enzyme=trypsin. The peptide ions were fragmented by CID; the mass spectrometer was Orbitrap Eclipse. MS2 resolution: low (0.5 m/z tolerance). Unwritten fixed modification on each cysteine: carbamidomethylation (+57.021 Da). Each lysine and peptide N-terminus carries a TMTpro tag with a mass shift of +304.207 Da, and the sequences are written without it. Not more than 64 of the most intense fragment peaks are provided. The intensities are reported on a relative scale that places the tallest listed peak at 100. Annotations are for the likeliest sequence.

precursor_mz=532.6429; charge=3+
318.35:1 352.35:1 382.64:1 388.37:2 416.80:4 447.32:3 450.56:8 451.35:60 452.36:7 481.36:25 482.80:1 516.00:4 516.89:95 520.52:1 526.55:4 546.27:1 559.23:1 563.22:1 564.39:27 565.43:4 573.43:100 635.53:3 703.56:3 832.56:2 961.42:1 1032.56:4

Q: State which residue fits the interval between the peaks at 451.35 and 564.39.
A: The step is 113.04; leucine or isoleucine (L/I) has residue mass 113.08 and matches it.

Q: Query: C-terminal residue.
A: Residue: lysine (K).

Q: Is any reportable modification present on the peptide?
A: No modifications to list.

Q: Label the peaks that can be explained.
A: 416.80 = b5^2, 447.32 = y5^2, 451.35 = y1, 452.36 = y1 iso1, 481.36 = b6^2, 516.89 = b7^2, 564.39 = y2, 565.43 = y2 iso1, 573.43 = b8^2, 635.53 = y3, 703.56 = b4, 832.56 = b5, 961.42 = b6, 1032.56 = b7

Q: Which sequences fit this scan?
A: SDPVEEAIK
Certainty: 99%

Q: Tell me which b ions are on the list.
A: b4, b5, b6, b7 and b8.

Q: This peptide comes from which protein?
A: Peroxisomal bifunctional enzyme (Ehhadh, Q9DBM2), residues 173 to 181.

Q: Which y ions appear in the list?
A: y1, y2, y3 and y5.

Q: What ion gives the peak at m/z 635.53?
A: m/z 635.53 is labelled y3, which refers to the last 3 residues (AIK), charge 1+.